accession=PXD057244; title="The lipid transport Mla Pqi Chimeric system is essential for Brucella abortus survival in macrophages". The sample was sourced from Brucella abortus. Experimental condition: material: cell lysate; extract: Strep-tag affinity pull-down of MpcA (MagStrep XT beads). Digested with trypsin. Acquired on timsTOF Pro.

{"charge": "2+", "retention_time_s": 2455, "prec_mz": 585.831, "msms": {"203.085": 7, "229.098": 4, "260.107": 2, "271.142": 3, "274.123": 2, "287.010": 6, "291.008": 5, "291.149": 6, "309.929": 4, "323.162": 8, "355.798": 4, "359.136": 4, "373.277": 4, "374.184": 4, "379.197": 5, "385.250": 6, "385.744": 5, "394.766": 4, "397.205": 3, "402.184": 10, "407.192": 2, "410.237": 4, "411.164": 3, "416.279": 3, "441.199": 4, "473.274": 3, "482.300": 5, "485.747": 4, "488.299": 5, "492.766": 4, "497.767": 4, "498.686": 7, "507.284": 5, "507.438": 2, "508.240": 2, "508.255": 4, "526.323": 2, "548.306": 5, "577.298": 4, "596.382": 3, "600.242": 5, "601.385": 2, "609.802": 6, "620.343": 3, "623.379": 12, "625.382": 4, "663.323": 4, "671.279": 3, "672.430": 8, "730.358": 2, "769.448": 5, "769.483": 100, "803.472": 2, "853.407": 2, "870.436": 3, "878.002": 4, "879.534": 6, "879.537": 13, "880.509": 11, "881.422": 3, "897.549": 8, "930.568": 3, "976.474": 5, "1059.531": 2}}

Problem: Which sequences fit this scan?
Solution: AAMQPALDLLK - 0.99

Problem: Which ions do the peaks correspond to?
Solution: 373.277 -> y3, 488.299 -> y4, 601.385 -> y5, 672.430 -> y6, 769.483 -> y7, 385.250 -> y7(2+), 897.549 -> y8, 274.123 -> b3, 402.184 -> b4, 879.534 -> y8-H2O, 880.509 -> y8-NH3, 374.184 -> a4, 203.085 -> int. AM, 260.107 -> int. MQ, 410.237 -> int. QPAL, 623.379 -> int. PALDLL

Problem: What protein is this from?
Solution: IolE protein (iolE, Q578K0), residues 83 to 93.

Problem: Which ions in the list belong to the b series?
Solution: b3 and b4.

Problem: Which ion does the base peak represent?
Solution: m/z 769.483 is labelled y7, which refers to the last 7 residues (PALDLLK), charge 1+.